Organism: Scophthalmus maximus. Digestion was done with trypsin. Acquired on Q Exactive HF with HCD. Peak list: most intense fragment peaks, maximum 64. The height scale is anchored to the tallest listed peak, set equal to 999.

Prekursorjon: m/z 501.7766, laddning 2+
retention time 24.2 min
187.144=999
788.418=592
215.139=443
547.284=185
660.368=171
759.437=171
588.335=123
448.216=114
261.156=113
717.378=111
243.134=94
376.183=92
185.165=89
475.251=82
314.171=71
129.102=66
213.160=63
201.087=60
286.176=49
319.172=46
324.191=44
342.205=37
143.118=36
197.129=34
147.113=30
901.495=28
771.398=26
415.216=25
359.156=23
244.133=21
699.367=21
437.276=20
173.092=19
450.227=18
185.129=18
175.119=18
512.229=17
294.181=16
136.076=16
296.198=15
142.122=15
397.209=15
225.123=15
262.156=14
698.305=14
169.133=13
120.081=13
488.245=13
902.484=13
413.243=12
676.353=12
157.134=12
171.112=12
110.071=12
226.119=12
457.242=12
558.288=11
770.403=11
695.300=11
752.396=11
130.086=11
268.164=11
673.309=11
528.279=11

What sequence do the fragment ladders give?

The precursor has m/z 501.7766 and charge 2+, which gives a neutral mass of 1001.539 Da.

y ions in order from the C-terminus, measured from water plus a proton (19.018):
y1 147.113: +128.095 = K
y2 261.156: +114.043 = N
y3 376.183: +115.027 = D
y4 475.251: +99.068 = V
y5 588.335: +113.084 = L/I
y6 717.378: +129.043 = E
y7 788.418: +71.040 = A
y8 901.495: +113.077 = L/I
Delta (MH+ - last y): 101.05 = T

The b ladder begins at 1.007 (a proton) and is read from the N-terminus:
b2 215.139: +214.132 = a gap, perhaps L/I + T
b3 286.176: +71.037 = A
b4 415.216: +129.040 = E

The match is TLAELVDNK (calculated mass 1001.539 Da). These steps cannot tell L from I.

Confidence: 0.99
Annotation: y1-18 at 129.102, y1-17 at 130.086, y1 at 147.113, internal-LA-28 at 157.134, internal-AE-28 at 173.092, internal-LA at 185.129, internal-LV-28 at 185.165, a2 at 187.144, b2-18 at 197.129, internal-AE at 201.087, internal-LV at 213.160, b2 at 215.139, y2 at 261.156, b3-18 at 268.164, b3 at 286.176, internal-LAE at 314.171, y3-17 at 359.156, y3 at 376.183, b4-18 at 397.209, b4 at 415.216, y4-18 at 457.242, y4 at 475.251, y5 at 588.335, y6-18 at 699.367, y6 at 717.378, y7-18 at 770.403, y7 at 788.418, y8 at 901.495
Probable second peptide in the scan: EIVLVEGSR (2+, m/z 501.28): y1 at 175.119, b2 at 243.134, y3 at 319.172, b3 at 342.205, y4 at 448.216, y5 at 547.284, y6 at 660.368, y7 at 759.437